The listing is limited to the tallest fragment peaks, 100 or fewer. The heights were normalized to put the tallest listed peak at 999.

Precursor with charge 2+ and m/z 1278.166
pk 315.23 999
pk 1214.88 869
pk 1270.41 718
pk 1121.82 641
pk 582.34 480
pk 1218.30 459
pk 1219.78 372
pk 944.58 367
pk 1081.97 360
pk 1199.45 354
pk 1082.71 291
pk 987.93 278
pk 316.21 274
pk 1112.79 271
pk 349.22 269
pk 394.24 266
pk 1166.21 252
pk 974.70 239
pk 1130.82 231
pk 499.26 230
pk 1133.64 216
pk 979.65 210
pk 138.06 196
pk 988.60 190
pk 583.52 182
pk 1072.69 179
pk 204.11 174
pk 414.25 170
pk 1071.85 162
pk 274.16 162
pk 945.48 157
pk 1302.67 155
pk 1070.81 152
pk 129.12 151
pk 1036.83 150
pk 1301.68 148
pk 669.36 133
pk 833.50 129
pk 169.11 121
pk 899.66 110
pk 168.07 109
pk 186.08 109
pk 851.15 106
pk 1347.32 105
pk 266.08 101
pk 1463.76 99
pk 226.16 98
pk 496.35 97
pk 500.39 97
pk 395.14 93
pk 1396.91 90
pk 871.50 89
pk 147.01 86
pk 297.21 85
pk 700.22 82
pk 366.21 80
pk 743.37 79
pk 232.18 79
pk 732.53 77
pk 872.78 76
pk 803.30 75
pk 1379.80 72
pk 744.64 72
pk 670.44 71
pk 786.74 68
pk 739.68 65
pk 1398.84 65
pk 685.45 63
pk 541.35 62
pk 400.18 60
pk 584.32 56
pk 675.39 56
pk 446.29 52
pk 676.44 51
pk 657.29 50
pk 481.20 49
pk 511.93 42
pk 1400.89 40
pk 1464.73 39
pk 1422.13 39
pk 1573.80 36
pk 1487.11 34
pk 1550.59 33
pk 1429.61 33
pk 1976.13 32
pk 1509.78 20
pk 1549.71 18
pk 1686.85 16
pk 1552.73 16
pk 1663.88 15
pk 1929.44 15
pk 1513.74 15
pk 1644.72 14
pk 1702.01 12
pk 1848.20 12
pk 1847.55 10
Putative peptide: KPPAPPSPVQSQSPSTNWSPAVPAK (almost certain, 98%)
Explained intensity: 29% | Source protein: Serine/arginine repetitive matrix protein 1 (Srrm1, Q52KI8) | Residues: 804-828 | Measured neutral mass: 2554.317 Da | Order taken from the database: K1-P2, P3-A4, P5-S7, P8-V9, Q10-S13, T16-N17, P20-A21, P23-A24
Peak labels: 129.12 y1-H2O, 147.01 y1, 226.16 b2, 297.21 y3-H2O, 315.23 y3, 366.21 a4, 394.24 b4, 395.14 b4 isotope, 414.25 y4, 582.34 y6, 583.52 y6 isotope, 657.29 b7-H2O, 669.36 y7, 670.44 y7 isotope, 675.39 b7, 743.37 b15++, 744.64 a8, 851.15 b17++, 871.50 b9, 1070.81 y10, 1072.69 y21-H2O++, 1081.97 y21++, 1301.68 b13, 1398.84 b14

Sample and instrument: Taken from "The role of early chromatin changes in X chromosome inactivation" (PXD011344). Organism: Mus musculus. Sample conditions: strain: TX1072 female embryonic stem cell line or derived clone; material: embryonic stem cell nuclear extract; extract: anti-FLAG immunoprecipitation, on-bead digest. The proteins had been digested by trypsin. Data were collected with HCD fragmentation on Orbitrap Fusion. Fragments were measured at unit resolution, so match them within 0.5 m/z.